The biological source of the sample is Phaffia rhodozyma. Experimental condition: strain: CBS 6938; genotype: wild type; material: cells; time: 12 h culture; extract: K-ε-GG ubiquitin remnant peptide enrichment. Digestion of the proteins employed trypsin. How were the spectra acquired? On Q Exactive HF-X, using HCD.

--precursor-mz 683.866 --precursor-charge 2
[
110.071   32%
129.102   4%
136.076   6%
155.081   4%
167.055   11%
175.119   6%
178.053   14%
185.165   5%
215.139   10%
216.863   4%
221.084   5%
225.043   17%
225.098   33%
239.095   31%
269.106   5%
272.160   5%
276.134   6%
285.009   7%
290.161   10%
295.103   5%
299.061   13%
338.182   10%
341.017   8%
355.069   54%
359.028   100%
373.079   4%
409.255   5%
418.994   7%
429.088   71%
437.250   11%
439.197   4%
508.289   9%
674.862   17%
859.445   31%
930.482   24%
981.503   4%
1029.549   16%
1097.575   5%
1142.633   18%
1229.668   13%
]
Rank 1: HSLVAPSLMAGQR - 99%
Calculated monoisotopic mass: 1365.7187 Da
Matched intensity: 35%
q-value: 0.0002
Source protein: Concanavalin A-like lectin/glucanase, subgroup (A0A0F7SPH5)
Precursor neutral mass: 1365.717 Da
Peak identities: 110.071 [imm(H)] | 175.119 [y1] | 225.098 [b2] | 338.182 [b3] | 409.255 [a4] | 437.250 [b4] | 508.289 [b5] | 674.862 [p-H2O 2+] | 859.445 [y8] | 930.482 [y9] | 1029.549 [y10] | 1142.633 [y11] | 1229.668 [y12]